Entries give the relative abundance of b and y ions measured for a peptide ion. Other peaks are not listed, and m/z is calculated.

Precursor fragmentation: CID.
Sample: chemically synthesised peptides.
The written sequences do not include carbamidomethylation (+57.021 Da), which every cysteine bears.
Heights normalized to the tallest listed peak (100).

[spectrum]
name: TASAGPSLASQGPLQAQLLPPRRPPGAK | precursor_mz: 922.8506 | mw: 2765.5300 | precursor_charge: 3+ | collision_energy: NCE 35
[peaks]
313.193 1 <y6(2+)>
469.277 2 <y5>
488.296 13 <y9(2+)>
544.838 2 <y10(2+)>
572.267 1 <b7>
601.380 2 <y11(2+)>
625.378 3 <y6>
665.409 2 <y12(2+)>
685.352 4 <b8>
700.928 7 <y13(2+)>
756.389 5 <b9>
764.957 3 <y14(2+)>
781.479 3 <y7>
821.499 2 <y15(2+)>
843.421 2 <b10>
870.026 17 <y16(2+)>
878.532 5 <y8>
898.536 71 <y17(2+)>
962.566 21 <y18(2+)>
971.479 4 <b11>
975.585 2 <y9>
1006.082 73 <y19(2+)>
1028.501 3 <b12>
1041.600 100 <y20(2+)>
1071.587 3 <b22(2+)>
1088.669 2 <y10>
1098.142 22 <y21(2+)>
1141.658 3 <y22(2+)>
1149.637 5 <b23(2+)>
1190.185 67 <y23(2+)>
1198.164 2 <b24(2+)>
1201.753 1 <y11>
1218.695 39 <y24(2+)>
1246.690 2 <b25(2+)>
1254.214 8 <y25(2+)>
1297.730 5 <y26(2+)>

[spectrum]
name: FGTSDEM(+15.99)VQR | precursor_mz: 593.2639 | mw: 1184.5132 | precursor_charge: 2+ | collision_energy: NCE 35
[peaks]
175.119 20 <y1>
205.097 10 <b2>
303.178 39 <y2>
306.145 24 <b3>
339.666 5 <y5(2+)>
393.177 5 <b4>
397.179 5 <y6(2+)>
402.246 34 <y3>
440.695 10 <y7(2+)>
491.219 100 <y8(2+)>
508.204 37 <b5>
519.730 39 <y9(2+)>
549.281 54 <y4>
637.246 10 <b6>
678.324 88 <y5>
784.282 12 <b7>
793.351 90 <y6>
880.383 100 <y7>
883.350 15 <b8>
981.431 24 <y8>
1011.409 24 <b9>
1038.452 20 <y9>

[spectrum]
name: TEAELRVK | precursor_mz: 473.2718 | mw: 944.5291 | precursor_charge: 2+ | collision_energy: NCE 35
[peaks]
147.113 2 <y1>
231.098 41 <b2>
246.181 4 <y2>
258.187 2 <y4(2+)>
302.135 10 <b3>
350.685 4 <b6(2+)>
358.227 61 <y6(2+)>
400.219 3 <b7(2+)>
402.282 11 <y3>
422.748 21 <y7(2+)>
431.177 7 <b4>
515.366 30 <y4>
644.409 23 <y5>
700.362 7 <b6>
715.446 100 <y6>
799.431 10 <b7>
844.489 2 <y7>

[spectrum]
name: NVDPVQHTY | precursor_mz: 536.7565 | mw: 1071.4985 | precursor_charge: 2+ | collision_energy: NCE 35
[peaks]
182.081 2 <y1>
214.119 29 <b2>
329.146 12 <b3>
372.687 3 <y6(2+)>
420.188 5 <y3>
430.201 5 <y7(2+)>
446.220 8 <b8(2+)>
479.735 5 <y8(2+)>
525.267 1 <b5>
548.246 2 <y4>
647.315 2 <y5>
653.325 3 <b6>
744.367 41 <y6>
859.394 100 <y7>
891.432 3 <b8>